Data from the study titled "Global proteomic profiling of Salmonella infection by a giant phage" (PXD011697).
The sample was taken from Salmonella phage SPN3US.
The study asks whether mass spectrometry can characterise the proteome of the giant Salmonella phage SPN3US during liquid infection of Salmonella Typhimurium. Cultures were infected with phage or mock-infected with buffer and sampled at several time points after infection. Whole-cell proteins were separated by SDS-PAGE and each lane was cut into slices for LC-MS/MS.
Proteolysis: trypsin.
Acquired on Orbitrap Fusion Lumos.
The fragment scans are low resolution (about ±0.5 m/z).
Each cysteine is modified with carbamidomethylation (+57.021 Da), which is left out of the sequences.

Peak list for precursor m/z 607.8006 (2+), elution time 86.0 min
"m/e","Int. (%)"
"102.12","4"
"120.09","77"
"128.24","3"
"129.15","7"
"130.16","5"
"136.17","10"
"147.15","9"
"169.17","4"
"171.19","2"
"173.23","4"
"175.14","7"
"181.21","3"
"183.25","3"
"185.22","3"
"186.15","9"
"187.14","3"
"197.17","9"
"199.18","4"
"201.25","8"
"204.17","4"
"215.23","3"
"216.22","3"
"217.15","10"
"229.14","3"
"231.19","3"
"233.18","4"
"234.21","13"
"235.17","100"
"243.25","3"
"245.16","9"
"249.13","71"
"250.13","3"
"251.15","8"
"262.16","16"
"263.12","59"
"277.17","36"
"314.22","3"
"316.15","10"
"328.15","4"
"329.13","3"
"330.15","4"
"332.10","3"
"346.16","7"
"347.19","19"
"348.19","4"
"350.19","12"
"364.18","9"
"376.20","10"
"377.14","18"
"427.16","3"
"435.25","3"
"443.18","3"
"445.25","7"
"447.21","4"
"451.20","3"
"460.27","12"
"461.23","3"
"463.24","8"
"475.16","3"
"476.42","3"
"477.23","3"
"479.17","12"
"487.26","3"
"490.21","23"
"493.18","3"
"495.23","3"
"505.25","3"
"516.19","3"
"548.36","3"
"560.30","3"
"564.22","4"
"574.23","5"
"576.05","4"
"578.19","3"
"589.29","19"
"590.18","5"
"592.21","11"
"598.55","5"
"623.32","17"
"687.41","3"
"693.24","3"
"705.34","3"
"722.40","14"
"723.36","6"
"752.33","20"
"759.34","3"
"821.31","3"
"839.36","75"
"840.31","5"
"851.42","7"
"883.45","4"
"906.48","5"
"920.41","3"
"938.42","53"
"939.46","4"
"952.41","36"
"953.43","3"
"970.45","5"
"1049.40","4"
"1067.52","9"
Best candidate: DFISYVLDDK
Match confidence: secure
Mods: none | Backbone bonds with an ion: 8 of 9 | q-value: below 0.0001 | Protein's organism: Salmonella phage | Precursor neutral mass: 1213.587 Da | Order not fixed by the main ion series: D1-F2
Peak assignments: 147.15 = y1+; 262.16 = y2+; 377.14 = y3+; 490.21 = y4+; 589.29 = y5+; 752.33 = y6+; 839.36 = y7+; 952.41 = y8+; 263.12 = b2+; 376.20 = b3+; 463.24 = b4+; 129.15 = y1-H2O+; 445.25 = b4-H2O+; 235.17 = a2+; 435.25 = a4+; 245.16 = y2-NH3+ or b2-H2O+; 120.09 = Imm-F; 136.17 = Imm-Y; 590.18 = y5+ 13C; 840.31 = y7+ 13C